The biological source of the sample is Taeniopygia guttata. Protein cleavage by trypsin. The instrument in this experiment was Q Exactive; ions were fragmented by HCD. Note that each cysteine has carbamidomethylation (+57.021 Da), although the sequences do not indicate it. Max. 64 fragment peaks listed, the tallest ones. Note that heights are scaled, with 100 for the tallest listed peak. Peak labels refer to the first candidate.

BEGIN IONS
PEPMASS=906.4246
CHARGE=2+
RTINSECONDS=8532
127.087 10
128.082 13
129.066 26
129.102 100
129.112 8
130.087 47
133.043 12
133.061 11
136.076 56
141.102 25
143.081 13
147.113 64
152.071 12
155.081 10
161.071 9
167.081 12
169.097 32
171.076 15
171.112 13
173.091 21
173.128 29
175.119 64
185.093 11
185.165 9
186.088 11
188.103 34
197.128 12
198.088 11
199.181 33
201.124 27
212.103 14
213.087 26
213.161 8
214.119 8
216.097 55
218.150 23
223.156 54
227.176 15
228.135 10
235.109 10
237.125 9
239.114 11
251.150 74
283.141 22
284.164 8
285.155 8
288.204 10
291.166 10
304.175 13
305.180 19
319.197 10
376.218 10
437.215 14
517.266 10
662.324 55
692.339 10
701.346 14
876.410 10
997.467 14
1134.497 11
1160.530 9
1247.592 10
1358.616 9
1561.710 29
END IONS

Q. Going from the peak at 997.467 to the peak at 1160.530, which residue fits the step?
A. Observed difference: 163.063. Matching residue: tyrosine (Y). Residue mass: 163.063.

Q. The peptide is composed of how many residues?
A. A total of 16 residues.

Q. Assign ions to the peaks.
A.
129.10 → y1-18
130.09 → y1-17
136.08 → Imm-Y
147.11 → y1
201.12 → y2-17
218.15 → y2
223.16 → a2
251.15 → b2
304.18 → b3-18
305.18 → y3
376.22 → y4
437.22 → b4
997.47 → b9
1134.50 → y10
1160.53 → b10
1247.59 → y11
1358.62 → y12-17
1561.71 → y14

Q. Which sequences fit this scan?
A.
1. HLADQLGFDYFEASAK - highly likely, 90%

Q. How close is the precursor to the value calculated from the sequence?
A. Taking 906.4336 as the calculated m/z, the error equals -9.9 ppm.

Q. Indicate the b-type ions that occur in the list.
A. b2, b4, b9 and b10.

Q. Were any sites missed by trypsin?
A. No site was missed.

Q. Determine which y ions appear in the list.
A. y1, y2, y3, y4, y10, y11 and y14.